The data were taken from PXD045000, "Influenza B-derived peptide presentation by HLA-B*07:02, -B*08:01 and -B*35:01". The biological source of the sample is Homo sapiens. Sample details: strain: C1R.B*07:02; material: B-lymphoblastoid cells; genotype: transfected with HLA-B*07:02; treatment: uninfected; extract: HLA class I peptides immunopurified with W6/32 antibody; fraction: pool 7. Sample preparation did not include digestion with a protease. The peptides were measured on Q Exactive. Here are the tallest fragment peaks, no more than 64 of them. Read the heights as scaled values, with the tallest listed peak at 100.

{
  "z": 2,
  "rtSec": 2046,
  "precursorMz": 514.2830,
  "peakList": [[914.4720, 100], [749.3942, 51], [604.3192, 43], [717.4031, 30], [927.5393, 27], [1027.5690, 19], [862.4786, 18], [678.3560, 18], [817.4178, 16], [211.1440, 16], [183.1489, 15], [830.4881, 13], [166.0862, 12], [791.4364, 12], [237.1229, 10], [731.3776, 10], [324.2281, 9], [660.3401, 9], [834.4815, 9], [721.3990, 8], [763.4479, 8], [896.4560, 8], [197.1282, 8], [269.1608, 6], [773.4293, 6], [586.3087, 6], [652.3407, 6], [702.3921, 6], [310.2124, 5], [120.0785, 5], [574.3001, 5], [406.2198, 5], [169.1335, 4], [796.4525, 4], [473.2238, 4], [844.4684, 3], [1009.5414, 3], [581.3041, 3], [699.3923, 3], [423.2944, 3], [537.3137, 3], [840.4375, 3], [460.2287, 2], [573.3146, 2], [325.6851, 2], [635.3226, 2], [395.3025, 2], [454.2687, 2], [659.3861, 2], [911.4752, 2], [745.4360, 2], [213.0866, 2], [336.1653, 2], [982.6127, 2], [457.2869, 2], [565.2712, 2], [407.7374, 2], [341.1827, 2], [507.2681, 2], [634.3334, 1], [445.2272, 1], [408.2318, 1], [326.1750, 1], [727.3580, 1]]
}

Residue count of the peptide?
Number of residues: 9.

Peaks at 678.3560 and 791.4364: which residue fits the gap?
The gap equals 113.0804 and corresponds to leucine or isoleucine (L/I), which has a residue mass of 113.0841.

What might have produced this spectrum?
#1 LPDKHSLAF [near certain]

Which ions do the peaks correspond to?
120.08: F immonium; 166.09: y1; 183.15: a2; 211.14: b2; 213.09: internal PD; 237.12: y2; 341.18: internal PDK; 454.27: b4; 565.27: internal PDKHS; 573.31: b5-H2O; 574.30: y5; 660.34: b6-H2O; 678.36: b6; 702.39: y6; 763.45: a7; 773.43: b7-H2O; 791.44: b7; 817.42: y7; 834.48: a8; 844.47: b8-H2O; 862.48: b8; 896.46: y8-H2O; 914.47: y8

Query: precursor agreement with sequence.
Error +1.6 ppm vs. calculated m/z 514.2822.